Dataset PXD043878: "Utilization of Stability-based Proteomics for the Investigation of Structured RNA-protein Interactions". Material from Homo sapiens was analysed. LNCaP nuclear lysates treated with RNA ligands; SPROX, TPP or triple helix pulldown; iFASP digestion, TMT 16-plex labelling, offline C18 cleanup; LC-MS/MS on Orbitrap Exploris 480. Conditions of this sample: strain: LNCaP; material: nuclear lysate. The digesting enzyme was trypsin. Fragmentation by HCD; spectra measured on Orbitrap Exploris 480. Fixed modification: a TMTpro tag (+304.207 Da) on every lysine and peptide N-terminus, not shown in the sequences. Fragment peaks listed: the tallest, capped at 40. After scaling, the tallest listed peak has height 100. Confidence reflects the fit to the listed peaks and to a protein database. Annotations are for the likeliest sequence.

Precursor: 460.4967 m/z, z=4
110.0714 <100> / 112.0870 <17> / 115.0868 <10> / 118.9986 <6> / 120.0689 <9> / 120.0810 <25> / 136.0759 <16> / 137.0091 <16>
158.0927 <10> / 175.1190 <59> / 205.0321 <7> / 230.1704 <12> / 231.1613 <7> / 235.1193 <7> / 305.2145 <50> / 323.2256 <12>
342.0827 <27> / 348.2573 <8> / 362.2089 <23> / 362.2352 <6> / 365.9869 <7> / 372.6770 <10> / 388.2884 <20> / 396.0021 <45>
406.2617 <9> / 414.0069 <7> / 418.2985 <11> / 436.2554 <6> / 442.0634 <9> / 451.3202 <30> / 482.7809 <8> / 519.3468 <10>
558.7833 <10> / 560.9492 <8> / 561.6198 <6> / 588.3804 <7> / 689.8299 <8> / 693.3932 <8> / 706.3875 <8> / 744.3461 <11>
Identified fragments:
m/z 112.0870: R-NH3 immonium
m/z 120.0810: F immonium
m/z 158.0927: y1-NH3
m/z 175.1190: y1
m/z 231.1613: b1++
m/z 305.2145: cleaved tag
m/z 362.2089: b3++
m/z 372.6770: y6-NH3++
m/z 482.7809: b5++
m/z 558.7833: y9++
m/z 689.8299: y11++
m/z 706.3875: b3-NH3
m/z 744.3461: y6-NH3
Proposed sequence: RFDLQNPSRMDR
Match probability: 90%
Modified residues: only the fixed ones; Molecular formula: C71[13C]7H128N24[15N]2O23S; Calculated monoisotopic mass: 1837.9542 Da; Intensity explained: 37%; Protein match: SWI/SNF complex subunit SMARCC1 (SMARCC1, Q92922); Protein positions: 136-147; Organism: Homo sapiens; Precursor neutral mass: 1837.958 Da; Order not fixed by the main ion series: F2-D3, L4-Q5, N6-D11